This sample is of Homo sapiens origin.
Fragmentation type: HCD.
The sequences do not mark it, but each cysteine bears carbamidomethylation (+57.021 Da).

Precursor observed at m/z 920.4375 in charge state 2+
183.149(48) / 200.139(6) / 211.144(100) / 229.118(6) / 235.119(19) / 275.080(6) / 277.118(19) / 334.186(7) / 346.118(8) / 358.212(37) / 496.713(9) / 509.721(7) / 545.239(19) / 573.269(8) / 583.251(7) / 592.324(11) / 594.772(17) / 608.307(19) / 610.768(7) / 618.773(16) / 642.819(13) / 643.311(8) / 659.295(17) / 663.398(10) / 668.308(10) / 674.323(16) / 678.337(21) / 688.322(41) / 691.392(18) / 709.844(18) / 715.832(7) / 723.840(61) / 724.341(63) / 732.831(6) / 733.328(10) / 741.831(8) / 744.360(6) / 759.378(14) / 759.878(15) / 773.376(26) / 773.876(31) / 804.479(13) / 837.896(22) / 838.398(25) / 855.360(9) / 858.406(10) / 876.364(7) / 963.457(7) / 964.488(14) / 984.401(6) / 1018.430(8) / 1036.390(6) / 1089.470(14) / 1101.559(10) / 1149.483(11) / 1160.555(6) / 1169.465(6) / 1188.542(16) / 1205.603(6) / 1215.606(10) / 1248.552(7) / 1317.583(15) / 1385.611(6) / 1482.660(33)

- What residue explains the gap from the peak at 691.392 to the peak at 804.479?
  That is a gap of 113.087, so it matches leucine or isoleucine (L/I) (residue mass 113.084).

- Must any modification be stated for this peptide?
  No, nothing to report.

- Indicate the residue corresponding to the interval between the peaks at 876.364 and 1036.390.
  The spacing of 160.026 matches cysteine (C) with carbamidomethylation, whose residue mass is 160.031.

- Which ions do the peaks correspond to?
  211.14 b2+, 724.34 b12++ M+1, 723.84 b12++, 183.15 a2+, 688.32 b11++, 358.21 b3+, 1482.66 y12+, 773.88 b13++ M+1, 773.38 b13++, 838.40 b14++ M+1, 837.90 b14++, 277.12 y2-H2O+, 235.12 int PH, 608.31 b10++, 691.39 b6+, 804.48 b7+, 592.32 b5+, 1149.48 y9+, 1101.56 b9+, 663.40 a6+, 1215.61 b10+, 733.33 y12-H2O++ M+1, 346.12 int NCA, 741.83 y12++, 876.36 y7+, 334.19 int PHV, 1248.55 y10+, 732.83 y12-H2O++, 744.36 int PHVLCH, 1036.39 y8+, 275.08 int NC, 229.12 int VE, 1385.61 y11+

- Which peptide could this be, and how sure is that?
  PLFPHVLCHNCAVEF
Chance of being right: 99%

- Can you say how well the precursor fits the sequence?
  Taking 920.4371 as the calculated m/z, the error equals +0.4 ppm.